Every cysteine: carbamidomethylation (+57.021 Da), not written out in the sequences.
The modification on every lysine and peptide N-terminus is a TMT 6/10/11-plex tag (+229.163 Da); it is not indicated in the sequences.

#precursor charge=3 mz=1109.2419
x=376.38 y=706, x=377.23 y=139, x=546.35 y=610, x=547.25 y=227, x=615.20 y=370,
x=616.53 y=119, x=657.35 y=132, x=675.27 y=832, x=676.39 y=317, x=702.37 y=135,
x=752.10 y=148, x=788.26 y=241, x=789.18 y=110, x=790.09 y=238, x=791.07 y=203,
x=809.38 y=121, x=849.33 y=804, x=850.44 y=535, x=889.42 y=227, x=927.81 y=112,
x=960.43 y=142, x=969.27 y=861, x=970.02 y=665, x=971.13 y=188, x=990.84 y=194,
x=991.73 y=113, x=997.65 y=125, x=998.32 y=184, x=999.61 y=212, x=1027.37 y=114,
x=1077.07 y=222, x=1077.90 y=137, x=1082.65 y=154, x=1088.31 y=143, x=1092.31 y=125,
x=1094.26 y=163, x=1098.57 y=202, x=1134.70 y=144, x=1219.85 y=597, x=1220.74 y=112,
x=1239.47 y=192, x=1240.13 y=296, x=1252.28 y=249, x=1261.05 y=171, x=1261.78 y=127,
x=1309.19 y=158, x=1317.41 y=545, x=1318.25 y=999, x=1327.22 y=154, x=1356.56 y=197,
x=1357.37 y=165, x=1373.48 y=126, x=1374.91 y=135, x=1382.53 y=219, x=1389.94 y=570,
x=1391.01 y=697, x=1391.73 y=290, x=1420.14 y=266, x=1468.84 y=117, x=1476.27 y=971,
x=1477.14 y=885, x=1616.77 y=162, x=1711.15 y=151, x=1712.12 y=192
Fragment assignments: 376.38 -> y1, 546.35 -> y3, 675.27 -> y4, 788.26 -> y5, 889.42 -> y6, 1219.85 -> y9, 752.10 -> y12(2+), 1616.77 -> y13, 1239.47 -> y21(2+), 1356.56 -> y23(2+), 615.20 -> b5, 702.37 -> b6, 849.33 -> b7, 969.27 -> b17(2+), 997.65 -> b18(2+), 1391.01 -> b25(2+), 657.35 -> y4-H2O, 1317.41 -> b24-H2O(2+), 377.23 -> y1 M+1, 547.25 -> y3 M+1, 676.39 -> y4 M+1, 789.18 -> y5 M+1, 850.44 -> b7 M+1, 1220.74 -> y9 M+1
Suggested sequence: SGAAVSM(+15.99)PGMM(+15.99)DTVLNLGLNDTTIEGLK (prob. 60%); SGAAVSM(+15.99)PGM(+15.99)MDTVLNLGLNDTTIEGLK (prob. 35%); SGAAVSMPGM(+15.99)M(+15.99)DTVLNLGLNDTTIEGLK (prob. 5%)
The site of the modification is ambiguous.
Protein match: Pyruvate, phosphate dikinase (PPDK, A0SNX6); Observed mass: 3324.704 Da

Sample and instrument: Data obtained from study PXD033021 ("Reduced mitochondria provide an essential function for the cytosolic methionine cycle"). Sample source (organism): Paratrimastix pyriformis. Sample conditions: material: cells; tmt channels: differential centrifugation subcellular fractions (LOPIT). Peptides were produced with trypsin as the protease. Acquired on Orbitrap Fusion with CID. Fragments were measured at unit resolution, so match them within 0.5 m/z.